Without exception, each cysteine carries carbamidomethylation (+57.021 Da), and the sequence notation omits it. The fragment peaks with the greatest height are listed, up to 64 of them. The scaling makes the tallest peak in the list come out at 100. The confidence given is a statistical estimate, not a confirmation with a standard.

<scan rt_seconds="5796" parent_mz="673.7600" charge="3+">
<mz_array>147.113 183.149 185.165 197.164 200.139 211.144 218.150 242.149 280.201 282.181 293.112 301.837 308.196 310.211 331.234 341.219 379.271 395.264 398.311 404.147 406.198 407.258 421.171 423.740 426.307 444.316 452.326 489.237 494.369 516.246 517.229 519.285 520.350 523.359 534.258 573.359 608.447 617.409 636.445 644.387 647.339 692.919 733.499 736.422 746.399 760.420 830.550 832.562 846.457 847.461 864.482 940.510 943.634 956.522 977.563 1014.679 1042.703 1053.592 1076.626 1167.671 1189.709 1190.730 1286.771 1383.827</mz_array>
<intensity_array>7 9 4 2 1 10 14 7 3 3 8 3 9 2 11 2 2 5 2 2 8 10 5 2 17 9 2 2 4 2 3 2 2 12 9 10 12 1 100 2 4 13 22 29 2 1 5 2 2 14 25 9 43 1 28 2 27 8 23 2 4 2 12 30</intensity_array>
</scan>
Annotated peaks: 636.445 [b6]; 943.634 [b9]; 1383.827 [y12]; 736.422 [y6]; 977.563 [y8]; 1042.703 [b10]; 864.482 [y7]; 1076.626 [y9]; 733.499 [b7]; 426.307 [b4]; 218.150 [y2]; 847.461 [y7-NH3]; 1286.771 [y11]; 523.359 [b5]; 608.447 [a6]; 331.234 [y3]; 573.359 [y5]; 211.144 [LP internal]; 183.149 [LP-CO internal]; 444.316 [y4]; 308.196 [PIP internal]; 534.258 [LQYE internal]; 406.198 [YEI internal]; 293.112 [YE internal]; 242.149 [LQ internal]; 147.113 [y1]; 395.264 [LALP internal]; 421.171 [QYE internal]; 830.550 [b8]; 1189.709 [y10]; 282.181 [ALP internal]; 341.219 [VLQ internal]; 519.285 [YEII internal]; 423.740 [y7-H2O(2+)]; 398.311 [a4]; 310.211 [b6-NH3(2+)]; 520.350 [PPIVL internal]; 200.139 [y2-H2O]
Best candidate: KLALPIPPIVLQYEIIAK
Confidence in the match: 0.99
Modifications: none
Molecular formula: C99H167N21O23
Matched intensity: 86%
From protein: phosphoserine transaminase (SMACR_04494, A0A8S9A163)
Protein's organism: Sordaria macrospora
Residues the ladder does not order: K1-L4

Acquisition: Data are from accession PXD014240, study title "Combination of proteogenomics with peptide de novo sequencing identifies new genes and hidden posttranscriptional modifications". Sample from Sordaria macrospora. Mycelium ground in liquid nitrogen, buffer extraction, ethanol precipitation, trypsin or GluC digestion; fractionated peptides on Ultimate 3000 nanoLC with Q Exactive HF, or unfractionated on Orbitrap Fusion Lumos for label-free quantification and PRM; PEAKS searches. Sample conditions: strain: R19027 (wild type); genotype: wild type; genome: PRJNA391581; material: mycelium; time: 7 days; medium: BMM liquid medium; method: trypsin digestion, pH 8. Digestion: trypsin.